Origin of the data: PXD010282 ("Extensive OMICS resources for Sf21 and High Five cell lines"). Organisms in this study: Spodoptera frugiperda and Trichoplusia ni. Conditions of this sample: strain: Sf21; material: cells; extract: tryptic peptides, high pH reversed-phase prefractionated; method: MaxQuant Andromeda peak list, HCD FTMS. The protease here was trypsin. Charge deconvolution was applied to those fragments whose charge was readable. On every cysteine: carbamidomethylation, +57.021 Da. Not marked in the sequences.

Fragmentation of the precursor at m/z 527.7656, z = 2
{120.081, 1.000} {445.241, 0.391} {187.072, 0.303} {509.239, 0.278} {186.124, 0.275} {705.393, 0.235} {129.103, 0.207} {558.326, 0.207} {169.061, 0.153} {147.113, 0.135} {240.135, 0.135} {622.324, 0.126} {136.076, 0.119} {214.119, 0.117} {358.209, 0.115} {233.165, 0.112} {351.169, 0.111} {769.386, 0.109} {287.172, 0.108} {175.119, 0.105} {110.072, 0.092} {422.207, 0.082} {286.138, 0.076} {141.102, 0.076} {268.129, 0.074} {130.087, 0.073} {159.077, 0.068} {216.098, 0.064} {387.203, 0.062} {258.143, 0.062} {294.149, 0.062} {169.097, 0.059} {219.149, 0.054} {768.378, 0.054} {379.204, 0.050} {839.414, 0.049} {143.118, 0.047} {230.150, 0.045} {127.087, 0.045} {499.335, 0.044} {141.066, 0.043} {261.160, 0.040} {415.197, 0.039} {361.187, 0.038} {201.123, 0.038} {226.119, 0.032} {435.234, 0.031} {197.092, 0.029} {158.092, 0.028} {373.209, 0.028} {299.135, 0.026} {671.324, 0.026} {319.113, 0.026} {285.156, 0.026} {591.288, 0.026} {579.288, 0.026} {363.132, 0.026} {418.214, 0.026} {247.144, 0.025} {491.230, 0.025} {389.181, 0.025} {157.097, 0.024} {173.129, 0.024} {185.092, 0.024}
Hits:
- EGVFLSAGM[Oxidation]K	near certain
Modifications: oxidation on M9
Molecular formula: C46H75N11O15S
Calculated monoisotopic mass: 1053.5165 Da
Intensity explained: 72%
Cleavages seen: 8 of 9
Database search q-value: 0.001
Ion assignments: y1 at 147.113, y2 at 294.149, y3 at 351.169, y4 at 422.207, y5 at 509.239, y6 at 622.324, y7 at 769.386, b2 at 187.072, b3 at 286.138, y1-H2O at 129.103, y1-NH3 at 130.087, y2-CH4SO at 230.150, y3-CH4SO at 287.172, y4-CH4SO at 358.209, y5-CH4SO at 445.241, y5-H2O at 491.230, y6-CH4SO at 558.326, y7-CH4SO at 705.393, b2-H2O at 169.061, b3-H2O at 268.129, b4-H2O at 415.197, a2 at 159.077, a3 at 258.143, internal GV at 157.097, internal LS-CO at 173.129, internal LS at 201.123, internal SAG at 216.098, internal VF-CO at 219.149, internal FL-CO at 233.165, internal VF at 247.144, internal FL at 261.160, internal SAGM[Oxidation] at 363.132, imm F at 120.081